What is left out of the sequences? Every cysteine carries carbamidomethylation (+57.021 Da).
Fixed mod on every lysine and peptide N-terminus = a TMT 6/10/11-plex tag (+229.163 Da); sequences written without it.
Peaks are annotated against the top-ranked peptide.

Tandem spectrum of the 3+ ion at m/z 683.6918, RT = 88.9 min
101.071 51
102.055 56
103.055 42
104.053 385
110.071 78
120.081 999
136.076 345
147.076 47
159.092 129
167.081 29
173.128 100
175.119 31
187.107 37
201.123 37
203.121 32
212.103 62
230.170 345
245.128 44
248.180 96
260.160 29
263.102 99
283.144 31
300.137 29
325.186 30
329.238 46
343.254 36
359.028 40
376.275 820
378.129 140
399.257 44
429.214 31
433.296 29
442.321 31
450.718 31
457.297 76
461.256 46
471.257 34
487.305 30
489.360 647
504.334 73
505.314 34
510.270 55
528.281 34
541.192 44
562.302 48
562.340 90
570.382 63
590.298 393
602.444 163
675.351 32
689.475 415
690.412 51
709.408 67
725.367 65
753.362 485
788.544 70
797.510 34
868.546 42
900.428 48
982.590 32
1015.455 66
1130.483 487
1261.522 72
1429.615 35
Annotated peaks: {"120.081": "F immonium", "376.275": "y1+", "489.360": "y2+", "1130.483": "b8+", "753.362": "b5+", "689.475": "y4+", "590.298": "b4+", "104.053": "M immonium", "230.170": "tag ion", "136.076": "Y immonium", "602.444": "y3+", "378.129": "internal-FDD", "173.128": "internal-SL-CO", "263.102": "internal-FD", "1261.522": "b9+", "788.544": "y5+", "1015.455": "b7+", "725.367": "a5+", "102.055": "E immonium", "900.428": "b6+", "562.302": "a4+", "461.256": "b3+", "541.192": "internal-YFDD", "201.123": "internal-SL", "187.107": "internal-VS", "1429.615": "b11-H2O+"}
Suggested sequence: GSSEYFDDMVSLLK
Probability correct: 99%
Alternative assignments: none in contention
Molecular formula: C86[13C]8H147N17[15N]2O29S; Calculated monoisotopic mass: 2048.0542 Da; Error: -0.3 ppm; Intensity explained: 78%; Backbone bonds with an ion: 11 of 13; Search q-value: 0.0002; Organism: Oreochromis niloticus

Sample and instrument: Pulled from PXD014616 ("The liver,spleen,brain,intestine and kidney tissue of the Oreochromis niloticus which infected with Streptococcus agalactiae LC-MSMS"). Organism: Oreochromis niloticus niloticus. The sample: fraction: 10. Digestion protease: trypsin. The measurements used Q Exactive as the mass spectrometer and HCD for fragmentation.